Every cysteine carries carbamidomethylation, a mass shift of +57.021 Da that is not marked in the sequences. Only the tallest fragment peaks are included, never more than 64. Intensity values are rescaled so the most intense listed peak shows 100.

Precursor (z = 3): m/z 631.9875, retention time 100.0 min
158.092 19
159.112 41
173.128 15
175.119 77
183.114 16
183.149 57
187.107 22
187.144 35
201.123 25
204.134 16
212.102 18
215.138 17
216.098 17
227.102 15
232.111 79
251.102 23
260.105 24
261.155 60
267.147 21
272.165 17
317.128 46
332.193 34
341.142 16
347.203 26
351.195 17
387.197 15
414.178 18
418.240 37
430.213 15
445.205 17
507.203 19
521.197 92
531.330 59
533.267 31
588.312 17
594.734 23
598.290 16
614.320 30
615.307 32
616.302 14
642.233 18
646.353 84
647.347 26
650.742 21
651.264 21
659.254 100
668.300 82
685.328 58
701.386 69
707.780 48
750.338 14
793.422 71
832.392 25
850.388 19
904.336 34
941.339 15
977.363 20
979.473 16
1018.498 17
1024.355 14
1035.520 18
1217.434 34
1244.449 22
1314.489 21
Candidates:
1) CVGITLSQNQFDLATAR [99%]
Mods: only the fixed ones; Elemental formula: C80H132N24O27S; Calculated monoisotopic mass: 1892.9414 Da; Mass error: -0.4 ppm; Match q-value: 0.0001; From protein: Cyclopropane-fatty-acyl-phospholipid synthase (cfa, Q1LK06); Protein positions: 200-216; Taxon: Cupriavidus metallidurans; Order not shown by the fragments: C1-V2, T5-Q8, N9-Q10, T15-A16
Identified fragments:
646.35 → y6
232.11 → a2
175.12 → y1
793.42 → y7
531.33 → y5
317.13 → b3
418.24 → y4
347.20 → y3
260.11 → b2
158.09 → y1-NH3
1035.52 → y9
1018.50 → y9-NH3
430.21 → b4

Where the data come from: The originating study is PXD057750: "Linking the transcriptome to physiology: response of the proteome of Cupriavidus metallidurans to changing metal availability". Sample: Cupriavidus metallidurans CH34. Experimental condition: medium: Tris-buffered mineral salt medium with sodium gluconate. The protease used was trypsin. Spectra were recorded on Orbitrap Exploris 480 using HCD fragmentation.